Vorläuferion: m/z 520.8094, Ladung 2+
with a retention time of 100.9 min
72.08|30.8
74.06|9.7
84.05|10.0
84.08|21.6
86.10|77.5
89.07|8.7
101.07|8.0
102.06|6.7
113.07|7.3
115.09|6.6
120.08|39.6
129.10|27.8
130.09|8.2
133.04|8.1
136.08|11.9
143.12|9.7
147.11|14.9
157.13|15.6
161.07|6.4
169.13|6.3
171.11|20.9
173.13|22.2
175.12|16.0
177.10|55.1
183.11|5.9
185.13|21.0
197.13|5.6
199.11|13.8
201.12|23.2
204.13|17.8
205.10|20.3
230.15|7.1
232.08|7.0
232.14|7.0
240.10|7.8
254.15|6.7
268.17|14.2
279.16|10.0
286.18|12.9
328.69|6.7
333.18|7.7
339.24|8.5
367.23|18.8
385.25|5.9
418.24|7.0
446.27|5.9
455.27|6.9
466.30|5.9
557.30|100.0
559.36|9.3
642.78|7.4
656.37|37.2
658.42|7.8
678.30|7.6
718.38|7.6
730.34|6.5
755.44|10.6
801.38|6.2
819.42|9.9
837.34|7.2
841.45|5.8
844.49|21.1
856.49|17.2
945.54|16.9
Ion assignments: 175.12 (y1); 232.14 (y2); 557.30 (y5); 279.16 (y5 2+); 656.37 (y6); 328.69 (y6 2+); 755.44 (y7); 856.49 (y8); 185.13 (b2); 286.18 (b3); 385.25 (b4); 455.27 (y9-H2O 2+); 268.17 (b3-H2O); 367.23 (b4-H2O); 466.30 (b5-H2O); 157.13 (a2); 169.13 (int VP-CO); 173.13 (int TV-CO); 183.11 (int TV-H2O); 197.13 (int VP); 201.12 (int TV); 72.08 (imm V); 74.06 (imm T); 84.05 (imm E-H2O); 86.10 (imm L/I); 102.06 (imm E)
Top candidate: LATVVPVEGR (confidence 0.99)
Modified residues: none
Formula: C46H81N13O14
Monoisotopic mass: 1039.6026 Da
Precursor mass error: +1.6 ppm
Backbone bonds with an ion: 6 of 9
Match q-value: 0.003
Order not shown by the fragments: L1-A2, P6-E8

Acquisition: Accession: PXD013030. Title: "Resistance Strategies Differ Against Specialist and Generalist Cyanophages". Sample conditions: organism: Synechococcus; treatment: cyanophage infection. The protease used was trypsin. How were the spectra acquired? On Q Exactive, using HCD.